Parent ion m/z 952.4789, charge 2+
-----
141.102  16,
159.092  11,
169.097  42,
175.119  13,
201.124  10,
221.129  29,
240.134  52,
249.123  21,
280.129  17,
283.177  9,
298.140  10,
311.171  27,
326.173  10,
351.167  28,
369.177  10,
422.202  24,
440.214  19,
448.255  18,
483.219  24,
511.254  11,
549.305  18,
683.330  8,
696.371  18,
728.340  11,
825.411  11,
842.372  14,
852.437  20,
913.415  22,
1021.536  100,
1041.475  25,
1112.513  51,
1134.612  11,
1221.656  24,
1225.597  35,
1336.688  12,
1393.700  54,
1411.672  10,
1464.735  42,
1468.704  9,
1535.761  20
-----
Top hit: EAPAAAGDSLPVEFTGPFK (0.99)
Modifications: none
Molecular formula: C87H130N20O28
Error: +3.6 ppm
Bond coverage: 13 of 18
Precursor neutral mass: 1902.943 Da
Order not fixed by the main ion series: E1-A2, P11-V12, G16-K19
Identified fragments:
-----
141.102  16 [internal AP-CO],
159.092  11 [n/a],
169.097  42 [internal AP],
175.119  13 [n/a],
201.124  10 [internal SL],
221.129  29 [internal FT-CO],
240.134  52 [internal APA],
249.123  21 [internal FT],
280.129  17 [b3-H2O],
283.177  9 [n/a],
298.140  10 [b3],
311.171  27 [internal APAA],
326.173  10 [internal PVE],
351.167  28 [b4-H2O],
369.177  10 [b4],
422.202  24 [b5-H2O],
440.214  19 [b5],
448.255  18 [y4],
483.219  24 [internal PAAAGD],
511.254  11 [b6],
549.305  18 [y5],
683.330  8 [n/a],
696.371  18 [y6],
728.340  11 [n/a],
825.411  11 [y7],
842.372  14 [n/a],
852.437  20 [y17(2+)],
913.415  22 [n/a],
1021.536  100 [y9],
1041.475  25 [n/a],
1112.513  51 [n/a],
1134.612  11 [y10],
1221.656  24 [y11],
1225.597  35 [n/a],
1336.688  12 [y12],
1393.700  54 [y13],
1411.672  10 [n/a],
1464.735  42 [y14],
1468.704  9 [n/a],
1535.761  20 [y15]
-----

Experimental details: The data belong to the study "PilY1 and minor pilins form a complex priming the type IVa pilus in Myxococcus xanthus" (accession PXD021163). In terms of species, the sample is from Myxococcus xanthus DK 1622. The peptides come from proteins digested with trypsin. Tandem mass spectra were obtained on Q Exactive.